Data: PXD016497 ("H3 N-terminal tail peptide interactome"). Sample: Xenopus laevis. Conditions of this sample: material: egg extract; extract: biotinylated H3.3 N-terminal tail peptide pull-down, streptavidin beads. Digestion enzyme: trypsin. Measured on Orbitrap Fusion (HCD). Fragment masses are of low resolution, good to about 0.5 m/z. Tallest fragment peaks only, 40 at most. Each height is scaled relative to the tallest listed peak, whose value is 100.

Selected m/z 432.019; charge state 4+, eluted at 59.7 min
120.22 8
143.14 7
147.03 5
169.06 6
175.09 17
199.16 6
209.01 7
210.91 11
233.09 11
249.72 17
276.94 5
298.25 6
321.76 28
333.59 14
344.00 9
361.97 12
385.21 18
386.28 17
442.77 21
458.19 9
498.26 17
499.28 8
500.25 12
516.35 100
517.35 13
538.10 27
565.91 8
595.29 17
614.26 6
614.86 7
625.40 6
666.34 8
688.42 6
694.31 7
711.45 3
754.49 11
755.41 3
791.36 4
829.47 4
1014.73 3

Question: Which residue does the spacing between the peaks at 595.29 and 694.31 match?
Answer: Difference 99.02, in line with valine (V) (residue mass 99.07).

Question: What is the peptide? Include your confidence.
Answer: ILRDPVFLEVRVLR [99%]

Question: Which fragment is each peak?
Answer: y1 (175.09) | y5(2+) (321.76) | y7(2+) (442.77) | y8(2+) (516.35) | y9(2+) (565.91) | y10(2+) (614.86) | y12(3+) (500.25) | y13(3+) (538.10) | b4 (498.26) | b4(2+) (249.72) | b5 (595.29) | b5(2+) (298.25) | b6 (694.31) | y5-NH3 (625.40) | y6-NH3 (754.49) | b2-H2O (209.01) | a2 (199.16) | a6 (666.34) | immonium F (120.22) | b4 iso1 (499.28) | y6-NH3 iso1 (755.41)

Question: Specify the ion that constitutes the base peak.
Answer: The ion observed at m/z 516.35 is y8(2+). It represents the last 8 residues (FLEVRVLR), charge 2+.

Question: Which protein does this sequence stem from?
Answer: Zona pellucida sperm-binding protein 4 (zp4.S, Q91673), residues 337 to 350.

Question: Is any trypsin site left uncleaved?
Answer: Total missed: 2 (after R3 and R11).